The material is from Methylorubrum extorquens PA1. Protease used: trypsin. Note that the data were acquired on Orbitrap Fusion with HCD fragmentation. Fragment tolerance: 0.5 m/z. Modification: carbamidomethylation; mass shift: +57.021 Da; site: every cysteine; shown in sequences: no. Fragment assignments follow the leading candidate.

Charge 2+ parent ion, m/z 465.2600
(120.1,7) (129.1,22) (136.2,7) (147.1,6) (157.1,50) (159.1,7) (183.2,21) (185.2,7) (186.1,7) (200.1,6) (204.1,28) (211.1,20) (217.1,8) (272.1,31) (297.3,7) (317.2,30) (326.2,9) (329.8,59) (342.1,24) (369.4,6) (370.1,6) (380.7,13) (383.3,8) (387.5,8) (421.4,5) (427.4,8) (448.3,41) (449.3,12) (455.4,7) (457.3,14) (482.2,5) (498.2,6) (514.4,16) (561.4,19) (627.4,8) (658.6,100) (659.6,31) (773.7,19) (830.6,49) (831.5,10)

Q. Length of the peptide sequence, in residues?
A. 9 amino acid residues.

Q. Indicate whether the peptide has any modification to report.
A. None to report.

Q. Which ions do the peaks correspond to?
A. [(147.1, "y1 +K"), (204.1, "y2 +G"), (317.2, "y3 +I"), (448.3, "y4 +M"), (561.4, "y5 +I"), (658.6, "y6 +P"), (329.8, "y6++"), (773.7, "y7 +D"), (387.5, "y7++"), (830.6, "y8 +G"), (157.1, "b2 +VG"), (272.1, "b3 +D"), (369.4, "b4 +P"), (482.2, "b5 +I"), (129.1, "a2 or y1-H2O"), (449.3, "y4 isotope"), (659.6, "y6 isotope"), (831.5, "y8 isotope")]

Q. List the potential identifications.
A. VGDPIMIGK
Chance of being right: 0.99

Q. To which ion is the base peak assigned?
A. The ion at m/z 658.6 is y6, corresponding to the last 6 residues (PIMIGK), charge 1+.

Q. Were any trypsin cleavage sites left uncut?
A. No site was missed.